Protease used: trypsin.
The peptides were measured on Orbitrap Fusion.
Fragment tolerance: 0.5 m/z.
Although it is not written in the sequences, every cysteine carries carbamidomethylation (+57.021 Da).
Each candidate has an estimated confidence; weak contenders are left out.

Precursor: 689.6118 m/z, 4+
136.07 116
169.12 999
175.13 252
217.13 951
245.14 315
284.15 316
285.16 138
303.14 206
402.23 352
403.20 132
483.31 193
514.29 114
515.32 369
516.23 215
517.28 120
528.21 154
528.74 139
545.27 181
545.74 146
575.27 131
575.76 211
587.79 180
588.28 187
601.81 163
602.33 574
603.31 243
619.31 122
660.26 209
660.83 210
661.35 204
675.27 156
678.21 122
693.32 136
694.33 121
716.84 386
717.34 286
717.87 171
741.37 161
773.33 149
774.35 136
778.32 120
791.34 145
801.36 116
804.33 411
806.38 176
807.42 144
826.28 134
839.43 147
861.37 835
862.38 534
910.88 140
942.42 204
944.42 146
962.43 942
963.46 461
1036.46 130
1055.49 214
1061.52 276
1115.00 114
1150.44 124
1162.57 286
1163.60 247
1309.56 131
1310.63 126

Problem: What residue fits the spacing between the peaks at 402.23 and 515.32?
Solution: With a residue mass of 113.08, leucine or isoleucine (L/I) matches the gap of 113.09.

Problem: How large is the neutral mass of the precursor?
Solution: In daltons, 2754.418, from (m/z − 1.00728) × 4.

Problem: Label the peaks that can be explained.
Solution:
| m/z | ion |
|---|---|
| 175.13 | y1+ +R |
| 303.14 | y2+ +Q |
| 402.23 | y3+ +V |
| 515.32 | y4+ +L |
| 602.33 | y5+ +S |
| 804.33 | y7+ +DS |
| 861.37 | y8+ +G |
| 962.43 | y9+ +T |
| 1061.52 | y10+ +V |
| 1309.56 | y12+ +FT |
| 910.88 | y16++ |
| 1115.00 | y20++ |
| 245.14 | b2+ +LM |
| 528.21 | b5+ +LGI |
| 944.42 | y9-H2O+ |
| 217.13 | a2+ |
| 1162.57 | y11+ or b11+ |
| 403.20 | y3+ isotope |
| 603.31 | y5+ isotope |
| 862.38 | y8+ isotope |
| 963.46 | y9+ isotope |
| 1310.63 | y12+ isotope |

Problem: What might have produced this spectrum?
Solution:
1) LMLGILASHPEHFFTVTGDSSLVQR [confident]

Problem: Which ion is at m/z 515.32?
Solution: m/z 515.32 is due to y4+, that is, the last 4 residues (LVQR), charge 1+.

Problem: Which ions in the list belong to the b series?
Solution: b2 and b5.

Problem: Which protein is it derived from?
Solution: 3-phosphoshikimate 1-carboxyvinyltransferase (aroA, Q10VA4), residues 126 to 150.

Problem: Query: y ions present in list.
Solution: y1, y2, y3, y4, y5, y7, y8, y9, y10, y12, y16 and y20.